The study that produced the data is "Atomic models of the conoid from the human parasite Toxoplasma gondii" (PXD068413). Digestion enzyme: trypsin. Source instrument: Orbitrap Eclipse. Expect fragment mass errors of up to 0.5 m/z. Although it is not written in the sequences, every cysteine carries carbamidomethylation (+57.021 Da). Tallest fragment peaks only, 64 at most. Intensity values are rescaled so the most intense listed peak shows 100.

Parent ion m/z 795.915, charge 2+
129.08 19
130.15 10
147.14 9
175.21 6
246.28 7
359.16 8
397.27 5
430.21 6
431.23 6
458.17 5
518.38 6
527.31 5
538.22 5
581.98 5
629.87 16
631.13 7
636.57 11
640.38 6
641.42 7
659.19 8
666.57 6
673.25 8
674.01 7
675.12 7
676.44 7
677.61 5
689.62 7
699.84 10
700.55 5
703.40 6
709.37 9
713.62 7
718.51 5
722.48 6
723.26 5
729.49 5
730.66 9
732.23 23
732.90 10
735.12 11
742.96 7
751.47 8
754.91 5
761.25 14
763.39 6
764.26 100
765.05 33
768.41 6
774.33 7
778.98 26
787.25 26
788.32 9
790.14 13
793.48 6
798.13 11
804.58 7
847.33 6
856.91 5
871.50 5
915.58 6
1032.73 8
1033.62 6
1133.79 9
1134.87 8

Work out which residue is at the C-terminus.
Lysine, symbol K.

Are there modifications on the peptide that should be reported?
No, there is none to report.

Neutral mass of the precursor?
Take the m/z, subtract 1.00728, multiply what remains by 2, and you get 1589.815 Da.

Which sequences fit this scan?
KDDVTVEKTEEAVK - 0.99

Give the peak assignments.
y1-H2O 129.08
y1 147.14
y2 246.28
b3 359.16
a4 430.21
b6-H2O 640.38
b6-NH3 641.42
y6 676.44
y13 2+ 732.23
y7 804.58
y9 1032.73
y9 isotope 1033.62
y10 1133.79
y10 isotope 1134.87

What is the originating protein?
Uncharacterized protein (TGME49_248740, S8G0I2), residues 426 to 439.